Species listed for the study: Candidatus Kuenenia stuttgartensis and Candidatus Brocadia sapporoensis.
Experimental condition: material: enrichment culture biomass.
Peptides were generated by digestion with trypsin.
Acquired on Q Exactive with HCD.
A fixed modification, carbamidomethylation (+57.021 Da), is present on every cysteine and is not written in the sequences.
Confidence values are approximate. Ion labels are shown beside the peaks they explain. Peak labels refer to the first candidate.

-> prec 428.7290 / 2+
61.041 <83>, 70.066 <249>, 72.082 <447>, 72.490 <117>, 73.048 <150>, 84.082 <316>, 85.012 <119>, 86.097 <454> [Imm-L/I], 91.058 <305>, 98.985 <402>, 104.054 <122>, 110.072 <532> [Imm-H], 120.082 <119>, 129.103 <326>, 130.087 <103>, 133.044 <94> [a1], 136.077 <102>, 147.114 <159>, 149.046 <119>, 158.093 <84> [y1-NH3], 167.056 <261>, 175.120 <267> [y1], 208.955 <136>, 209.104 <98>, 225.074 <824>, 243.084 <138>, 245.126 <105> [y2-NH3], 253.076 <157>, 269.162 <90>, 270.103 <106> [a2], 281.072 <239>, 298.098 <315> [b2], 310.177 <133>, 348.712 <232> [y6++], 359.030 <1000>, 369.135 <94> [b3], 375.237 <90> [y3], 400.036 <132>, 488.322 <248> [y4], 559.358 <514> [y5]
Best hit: CHAILSR
Confidence in the match: near certain
Lower-ranked matches: none in contention
Mods: only the fixed ones; Formula: C35H61N13O10S; Intensity explained: 33%; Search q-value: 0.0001; Neutral mass: 855.443 Da; Residues whose order the peaks leave open: L5-S6